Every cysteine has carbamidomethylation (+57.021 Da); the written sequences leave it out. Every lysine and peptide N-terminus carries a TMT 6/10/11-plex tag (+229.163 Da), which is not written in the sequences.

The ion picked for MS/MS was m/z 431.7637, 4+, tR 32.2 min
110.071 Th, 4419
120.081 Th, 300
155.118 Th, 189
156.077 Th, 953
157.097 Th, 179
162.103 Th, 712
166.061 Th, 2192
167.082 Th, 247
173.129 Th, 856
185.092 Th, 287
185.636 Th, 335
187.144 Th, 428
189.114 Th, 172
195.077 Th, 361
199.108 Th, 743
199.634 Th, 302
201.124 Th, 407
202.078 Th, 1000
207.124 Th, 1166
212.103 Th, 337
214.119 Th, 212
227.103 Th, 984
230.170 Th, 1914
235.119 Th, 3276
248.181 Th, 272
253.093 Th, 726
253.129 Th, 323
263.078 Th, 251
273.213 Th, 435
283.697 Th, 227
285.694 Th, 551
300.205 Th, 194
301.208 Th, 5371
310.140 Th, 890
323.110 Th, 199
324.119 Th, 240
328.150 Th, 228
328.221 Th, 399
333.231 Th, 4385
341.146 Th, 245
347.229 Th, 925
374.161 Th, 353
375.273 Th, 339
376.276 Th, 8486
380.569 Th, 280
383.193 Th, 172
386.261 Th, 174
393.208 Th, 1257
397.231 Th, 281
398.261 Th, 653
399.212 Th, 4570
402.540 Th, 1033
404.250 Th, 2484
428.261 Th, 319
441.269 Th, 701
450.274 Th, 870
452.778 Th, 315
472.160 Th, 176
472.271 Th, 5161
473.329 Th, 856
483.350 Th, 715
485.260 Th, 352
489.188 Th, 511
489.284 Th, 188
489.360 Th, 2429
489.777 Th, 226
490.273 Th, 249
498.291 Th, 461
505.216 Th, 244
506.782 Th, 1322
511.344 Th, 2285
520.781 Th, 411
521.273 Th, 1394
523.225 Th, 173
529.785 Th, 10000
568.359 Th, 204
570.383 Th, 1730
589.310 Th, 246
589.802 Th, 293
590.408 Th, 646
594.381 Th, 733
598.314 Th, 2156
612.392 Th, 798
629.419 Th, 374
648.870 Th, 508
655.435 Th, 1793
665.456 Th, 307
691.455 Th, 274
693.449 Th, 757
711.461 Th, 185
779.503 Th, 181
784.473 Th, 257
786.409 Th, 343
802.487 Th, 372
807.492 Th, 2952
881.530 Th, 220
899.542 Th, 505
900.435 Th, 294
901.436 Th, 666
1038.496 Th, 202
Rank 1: unknown

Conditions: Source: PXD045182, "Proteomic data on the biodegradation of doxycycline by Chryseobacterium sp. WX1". Sample organism: Chryseobacterium sp. P567. Recorded for this sample: strain: WX1; material: cells; time: 24 h; medium: doxycycline degradation medium. The digesting enzyme was trypsin. Instrument = Orbitrap Exploris 480; fragmentation = HCD.